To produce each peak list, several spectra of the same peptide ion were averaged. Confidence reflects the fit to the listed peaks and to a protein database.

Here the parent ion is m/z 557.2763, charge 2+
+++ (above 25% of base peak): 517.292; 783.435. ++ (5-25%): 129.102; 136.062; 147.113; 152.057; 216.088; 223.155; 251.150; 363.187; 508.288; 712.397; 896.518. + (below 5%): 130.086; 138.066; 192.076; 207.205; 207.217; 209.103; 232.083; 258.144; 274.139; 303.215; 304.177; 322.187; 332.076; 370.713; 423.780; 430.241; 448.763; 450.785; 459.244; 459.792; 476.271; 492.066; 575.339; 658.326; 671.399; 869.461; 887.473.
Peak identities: 147.11: y1+ +K, 363.19: y3+ +SE, 476.27: y4+ +L, 575.34: y5+ +V, 712.40: y6+ +H, 783.44: y7+ +A, 896.52: y8+ +L, 448.76: y8++, 129.10: y1-H2O+, 130.09: y1-NH3+, 258.14: y2-H2O+, 459.24: y4-NH3+, 508.29: precursor-H3PO4++, 322.19: internal LAH
Suggested sequence: H[+79.9663]LAHVLSEK, probability 0.99
Chemical formula: C46H77N14O16P; Stretches of unproven order: S7-E8

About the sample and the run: The sample was sourced from Escherichia coli. How were the ions fragmented? By HCD.